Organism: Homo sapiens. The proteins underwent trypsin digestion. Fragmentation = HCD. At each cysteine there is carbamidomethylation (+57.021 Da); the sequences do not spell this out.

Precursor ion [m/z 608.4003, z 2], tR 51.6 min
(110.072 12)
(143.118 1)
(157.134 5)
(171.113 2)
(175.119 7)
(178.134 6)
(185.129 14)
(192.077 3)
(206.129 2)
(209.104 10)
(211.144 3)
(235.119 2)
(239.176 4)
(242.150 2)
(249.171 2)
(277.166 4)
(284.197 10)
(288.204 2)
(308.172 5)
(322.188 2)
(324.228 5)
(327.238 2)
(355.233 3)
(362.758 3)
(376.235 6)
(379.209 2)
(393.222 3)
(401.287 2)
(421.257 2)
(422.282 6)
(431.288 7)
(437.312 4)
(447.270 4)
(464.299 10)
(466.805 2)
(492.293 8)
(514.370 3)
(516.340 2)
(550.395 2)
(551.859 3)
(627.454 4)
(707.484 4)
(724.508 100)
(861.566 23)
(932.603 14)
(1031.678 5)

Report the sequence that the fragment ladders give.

The precursor sits at m/z 608.4003 with charge 2+, so the neutral mass is 1214.786 Da.

Here is the y series, read from the C-terminus and starting from water plus a proton (19.018):
y1 175.119: +156.101 = R
y2 288.204: +113.085 = L/I
y3 401.287: +113.083 = L/I
y4 514.370: +113.083 = L/I
y5 627.454: +113.084 = L/I
y6 724.508: +97.054 = P
y7 861.566: +137.058 = H
y8 932.603: +71.037 = A
y9 1031.678: +99.075 = V
Last y ion to whole peptide (MH+): 184.12 = possibly A + L/I (order not shown)

b ions read from the N-terminal end; the starting point is a proton (1.007):
b2 185.129: +184.122 = possibly A + L/I (order not shown)
b3 284.197: +99.068 = V
b4 355.233: +71.036 = A
b5 492.293: +137.060 = H

That gives [184.122]VAHPLLLLR; these steps do not settle the rest. Read L as L or I.

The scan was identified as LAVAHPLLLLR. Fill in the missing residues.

LA weighs 184.121, for the gap of 184.122.
The peptide's calculated mass is 1214.786 Da.

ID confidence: 0.99
Ion assignments: 175.119 -> y1+, 288.204 -> y2+, 401.287 -> y3+, 514.370 -> y4+, 627.454 -> y5+, 724.508 -> y6+, 362.758 -> y6++, 861.566 -> y7+, 431.288 -> y7++, 932.603 -> y8+, 466.805 -> y8++, 1031.678 -> y9+, 516.340 -> y9++, 551.859 -> y10++, 185.129 -> b2+, 284.197 -> b3+, 355.233 -> b4+, 492.293 -> b5+, 707.484 -> y6-NH3+, 157.134 -> a2+, 327.238 -> a4+, 464.299 -> a5+, 143.118 -> internal AV-CO, 171.113 -> internal AV, 209.104 -> internal AH, 211.144 -> internal PL, 235.119 -> internal HP, 242.150 -> internal AVA, 308.172 -> internal VAH, 324.228 -> internal PLL, 379.209 -> internal AVAH, 437.312 -> internal PLLL, 550.395 -> internal PLLLL, 110.072 -> imm. H